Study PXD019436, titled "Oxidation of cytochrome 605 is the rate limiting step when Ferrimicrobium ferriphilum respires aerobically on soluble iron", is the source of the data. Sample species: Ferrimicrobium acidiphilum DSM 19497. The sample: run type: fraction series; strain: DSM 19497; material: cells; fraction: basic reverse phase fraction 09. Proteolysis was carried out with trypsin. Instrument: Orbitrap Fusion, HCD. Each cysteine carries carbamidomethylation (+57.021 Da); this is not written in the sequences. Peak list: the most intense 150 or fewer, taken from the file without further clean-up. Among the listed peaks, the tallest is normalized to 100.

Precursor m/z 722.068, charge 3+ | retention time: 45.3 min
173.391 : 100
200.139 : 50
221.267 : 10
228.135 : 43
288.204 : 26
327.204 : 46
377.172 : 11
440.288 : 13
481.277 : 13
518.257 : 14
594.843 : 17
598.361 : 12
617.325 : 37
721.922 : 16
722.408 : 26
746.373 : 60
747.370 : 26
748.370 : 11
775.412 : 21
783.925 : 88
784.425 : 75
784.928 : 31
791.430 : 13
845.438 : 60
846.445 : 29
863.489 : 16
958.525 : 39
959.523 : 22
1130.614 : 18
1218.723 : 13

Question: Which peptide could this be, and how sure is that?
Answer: NIVIASPPLETALVEVDDIR, 99%

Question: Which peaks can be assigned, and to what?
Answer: 288.20 -> y2, 518.26 -> y4, 617.33 -> y5, 746.37 -> y6, 845.44 -> y7, 958.53 -> y8, 1130.61 -> y10, 783.93 -> y14^2+, 228.14 -> b2, 327.20 -> b3, 440.29 -> b4, 598.36 -> b6, 775.41 -> y14-17^2+, 200.14 -> a2, 747.37 -> y6 isotope, 748.37 -> y6 2nd isotope, 784.43 -> y14^2+ isotope, 784.93 -> y14^2+ 2nd isotope, 846.45 -> y7 isotope, 959.52 -> y8 isotope

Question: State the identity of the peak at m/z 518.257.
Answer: The peak at m/z 518.257 is y4: the last 4 residues (DDIR), charge 1+.

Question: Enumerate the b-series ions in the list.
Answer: b2, b3, b4 and b6.